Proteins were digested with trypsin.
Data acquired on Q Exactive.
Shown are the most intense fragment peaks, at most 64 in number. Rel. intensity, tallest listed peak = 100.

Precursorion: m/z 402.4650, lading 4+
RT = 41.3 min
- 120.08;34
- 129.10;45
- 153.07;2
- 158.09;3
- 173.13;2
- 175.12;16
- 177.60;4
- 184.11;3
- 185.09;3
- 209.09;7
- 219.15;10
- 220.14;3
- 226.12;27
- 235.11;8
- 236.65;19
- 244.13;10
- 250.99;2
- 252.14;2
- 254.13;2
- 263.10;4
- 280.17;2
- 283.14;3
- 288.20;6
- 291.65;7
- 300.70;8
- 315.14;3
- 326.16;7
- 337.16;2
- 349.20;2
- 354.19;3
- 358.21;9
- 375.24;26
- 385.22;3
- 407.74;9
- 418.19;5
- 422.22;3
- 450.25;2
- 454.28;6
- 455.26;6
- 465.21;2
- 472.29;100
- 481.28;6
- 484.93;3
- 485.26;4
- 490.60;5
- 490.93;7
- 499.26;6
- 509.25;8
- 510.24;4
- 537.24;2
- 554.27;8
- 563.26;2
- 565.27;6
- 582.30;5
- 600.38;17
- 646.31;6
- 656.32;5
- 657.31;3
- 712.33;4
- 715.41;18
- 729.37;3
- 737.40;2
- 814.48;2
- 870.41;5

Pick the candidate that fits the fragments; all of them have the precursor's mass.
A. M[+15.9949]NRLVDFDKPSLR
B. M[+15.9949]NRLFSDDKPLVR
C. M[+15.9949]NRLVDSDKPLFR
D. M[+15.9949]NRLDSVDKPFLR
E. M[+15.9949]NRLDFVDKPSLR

E, which is M[+15.9949]NRLDFVDKPSLR. Matched b and y ions per candidate: 10 for A, 2 for B, 2 for C, 5 for D and 13 for E.

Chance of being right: 0.99
Identified fragments: 120.08: imm(F) | 158.09: y1-NH3 | 175.12: y1 | 185.09: internal PS | 235.11: internal DF-CO | 236.65: y4^2+ | 244.13: internal DK | 263.10: internal DF | 288.20: y2 | 300.70: y5^2+ | 315.14: b5-NH3^2+ | 349.20: y6-H2O^2+ | 354.19: b3-CH4SO | 358.21: y6^2+ | 375.24: y3 | 385.22: internal RLD | 407.74: y7^2+ | 418.19: b3 | 454.28: y4-H2O | 455.26: y4-NH3 | 472.29: y4 | 481.28: y8^2+ | 499.26: internal NRLD | 582.30: b5-CH4SO | 600.38: y5 | 715.41: y6 | 729.37: b6-CH4SO | 814.48: y7